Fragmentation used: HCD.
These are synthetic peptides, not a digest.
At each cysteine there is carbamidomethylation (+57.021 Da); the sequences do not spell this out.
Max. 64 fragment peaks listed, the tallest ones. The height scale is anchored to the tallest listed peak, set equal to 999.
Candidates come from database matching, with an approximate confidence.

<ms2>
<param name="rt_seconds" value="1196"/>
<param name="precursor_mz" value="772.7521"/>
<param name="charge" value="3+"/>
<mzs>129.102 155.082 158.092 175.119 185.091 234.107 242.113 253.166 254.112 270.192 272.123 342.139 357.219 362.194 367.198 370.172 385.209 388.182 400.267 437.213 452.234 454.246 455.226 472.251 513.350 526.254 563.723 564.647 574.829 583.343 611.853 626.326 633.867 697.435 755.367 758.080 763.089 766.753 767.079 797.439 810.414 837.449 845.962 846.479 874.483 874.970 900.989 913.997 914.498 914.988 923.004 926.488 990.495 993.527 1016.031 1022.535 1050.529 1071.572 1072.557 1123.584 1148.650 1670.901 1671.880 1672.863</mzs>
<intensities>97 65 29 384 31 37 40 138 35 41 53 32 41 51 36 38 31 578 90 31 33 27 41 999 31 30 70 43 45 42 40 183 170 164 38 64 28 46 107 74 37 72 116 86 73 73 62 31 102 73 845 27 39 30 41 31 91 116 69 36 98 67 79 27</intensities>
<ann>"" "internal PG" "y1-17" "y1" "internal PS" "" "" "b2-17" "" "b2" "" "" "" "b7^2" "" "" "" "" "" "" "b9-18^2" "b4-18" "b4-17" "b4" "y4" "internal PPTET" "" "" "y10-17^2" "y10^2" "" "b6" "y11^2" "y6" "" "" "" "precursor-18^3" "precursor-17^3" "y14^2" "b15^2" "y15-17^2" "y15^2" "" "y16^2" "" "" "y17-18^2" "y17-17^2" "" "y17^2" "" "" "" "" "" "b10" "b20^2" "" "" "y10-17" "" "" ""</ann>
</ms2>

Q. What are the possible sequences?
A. LRSDPGPPTETPSQRPSPLKR
P(correct): 99%

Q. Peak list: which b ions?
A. b2, b4, b6, b7, b10, b15 and b20.

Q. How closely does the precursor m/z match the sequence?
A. Since the calculated m/z is 772.7521, the error works out to -0.1 ppm.

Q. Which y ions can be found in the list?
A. y1, y4, y6, y10, y11, y14, y15, y16 and y17.

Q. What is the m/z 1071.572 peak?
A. The peak at m/z 1071.572 belongs to b20^2, i.e. the first 20 residues (LRSDPGPPTETPSQRPSPLK), charge 2+.